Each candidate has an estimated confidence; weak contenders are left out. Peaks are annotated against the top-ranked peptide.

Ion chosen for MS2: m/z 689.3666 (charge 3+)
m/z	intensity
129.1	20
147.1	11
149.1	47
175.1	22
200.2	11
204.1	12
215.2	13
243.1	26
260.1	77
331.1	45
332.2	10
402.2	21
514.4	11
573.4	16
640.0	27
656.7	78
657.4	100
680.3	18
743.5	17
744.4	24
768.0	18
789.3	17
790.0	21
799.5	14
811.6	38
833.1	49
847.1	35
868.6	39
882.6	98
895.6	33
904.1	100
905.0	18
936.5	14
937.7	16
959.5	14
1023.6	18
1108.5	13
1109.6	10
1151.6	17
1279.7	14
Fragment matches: y1 (175.1) | y3 (402.2) | y4 (573.4) | y6 (799.5) | y7 (936.5) | y8 (1023.6) | y9 (1151.6) | y10 (1279.7) | y13 2+ (789.3) | y15 2+ (868.6) | y16 2+ (904.1) | b2 (260.1) | b3 (331.1) | b2-NH3 (243.1) | b17-H2O 2+ (937.7) | y14 2+ or b15 2+ (833.1)
Candidate: MQAASGQLQQSHLLK(carb)QVR
Estimated probability: 0.85
Cleavages seen: 11 of 17
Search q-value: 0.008
Precursor neutral mass: 2065.078 Da

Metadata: Proteins were cut into peptides with trypsin. The peptide ions were fragmented by HCD; the mass spectrometer was Orbitrap Fusion. The fragment scans are low resolution (about ±0.5 m/z).